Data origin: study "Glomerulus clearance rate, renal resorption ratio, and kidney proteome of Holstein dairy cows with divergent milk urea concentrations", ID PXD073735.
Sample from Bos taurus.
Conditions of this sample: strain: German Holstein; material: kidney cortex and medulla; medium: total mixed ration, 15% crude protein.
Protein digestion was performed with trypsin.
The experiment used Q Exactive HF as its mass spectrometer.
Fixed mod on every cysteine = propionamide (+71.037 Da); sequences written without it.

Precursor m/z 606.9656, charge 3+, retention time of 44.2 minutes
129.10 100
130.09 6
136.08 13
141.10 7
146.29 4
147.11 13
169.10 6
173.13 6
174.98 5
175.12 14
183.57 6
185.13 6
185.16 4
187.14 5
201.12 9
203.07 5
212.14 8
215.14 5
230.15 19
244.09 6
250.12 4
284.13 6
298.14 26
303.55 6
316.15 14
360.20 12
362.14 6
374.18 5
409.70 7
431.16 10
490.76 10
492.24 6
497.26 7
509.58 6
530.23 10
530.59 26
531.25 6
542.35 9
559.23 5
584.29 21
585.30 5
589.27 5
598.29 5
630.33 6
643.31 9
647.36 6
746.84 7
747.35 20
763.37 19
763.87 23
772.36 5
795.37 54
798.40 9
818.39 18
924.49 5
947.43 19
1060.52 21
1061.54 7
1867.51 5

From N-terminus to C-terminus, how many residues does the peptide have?
16 residues long.

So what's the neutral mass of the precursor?
1817.875 Da, obtained as 3 × (m/z − 1.00728).

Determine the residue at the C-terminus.
Arginine, symbol R.

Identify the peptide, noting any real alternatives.
TKPADM[Oxidation]VIEAYSHGQR
Confidence: 99%
Next best: nothing close

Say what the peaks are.
imm(Y) at 136.08 | y1 at 175.12 | b2-H2O at 212.14 | b2 at 230.15 | PAD internal at 284.13 | y3 at 360.20 | DM[Oxidation]V internal at 362.14 | y6^2+ at 374.18 | y7^2+ at 409.70 | PADM[Oxidation] internal at 431.16 | b9-H2O^2+ at 492.24 | y4 at 497.26 | PADM[Oxidation]V internal at 530.23 | y14^3+ at 530.59 | y5 at 584.29 | PADM[Oxidation]VI internal at 643.31 | y13^2+ at 746.84 | y6 at 747.35 | y14-CH4SO^2+ at 763.37 | y14-CH4SO^2+ 13C at 763.87 | y14^2+ at 795.37 | y7 at 818.39 | y8 at 947.43 | y9 at 1060.52